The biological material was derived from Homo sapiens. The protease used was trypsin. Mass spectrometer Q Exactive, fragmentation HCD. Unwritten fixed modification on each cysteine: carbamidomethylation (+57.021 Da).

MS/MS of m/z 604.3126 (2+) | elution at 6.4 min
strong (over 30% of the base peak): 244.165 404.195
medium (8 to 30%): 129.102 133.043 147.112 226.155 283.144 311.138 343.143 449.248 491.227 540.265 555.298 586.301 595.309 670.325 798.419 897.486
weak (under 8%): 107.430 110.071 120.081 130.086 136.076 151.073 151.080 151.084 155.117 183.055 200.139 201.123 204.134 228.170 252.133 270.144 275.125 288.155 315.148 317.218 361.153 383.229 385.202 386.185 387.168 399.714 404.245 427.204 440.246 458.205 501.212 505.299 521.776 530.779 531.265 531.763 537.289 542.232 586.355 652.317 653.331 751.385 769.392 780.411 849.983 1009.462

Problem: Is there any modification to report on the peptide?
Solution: Yes, it has deamidation on N8.

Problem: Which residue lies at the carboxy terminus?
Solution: Residue: lysine (K).

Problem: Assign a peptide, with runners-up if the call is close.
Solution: FYVKDHRN[+0.9840]K
How sure: highly likely, 95%

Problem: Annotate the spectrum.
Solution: imm(H) = 110.071 | imm(F) = 120.081 | y1-H2O = 129.102 | y1-NH3 = 130.086 | imm(Y) = 136.076 | y1 = 147.112 | a2 = 283.144 | b2 = 311.138 | y6++ = 399.714 | y7-H2O++ = 440.246 | y7++ = 449.248 | y8-H2O++ = 521.776 | y8++ = 530.779 | b8++ = 531.265 | b8++ isotope = 531.763 | y4-H2O = 537.289 | y4 = 555.298 | prec-H2O++ = 595.309 | y5-H2O = 652.317 | b5 = 653.331 | y5 = 670.325 | y6-H2O = 780.411 | y6 = 798.419 | y7 = 897.486

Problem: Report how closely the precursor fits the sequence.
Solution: The deviation from the calculated m/z of 604.3146 is -3.2 ppm.

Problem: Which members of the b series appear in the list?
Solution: b2, b5 and b8.

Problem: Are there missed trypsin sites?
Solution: 2, C-terminal to K4 and R7.

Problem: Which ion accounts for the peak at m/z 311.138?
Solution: The peak at m/z 311.138 belongs to b2, i.e. the first 2 residues (FY), charge 1+.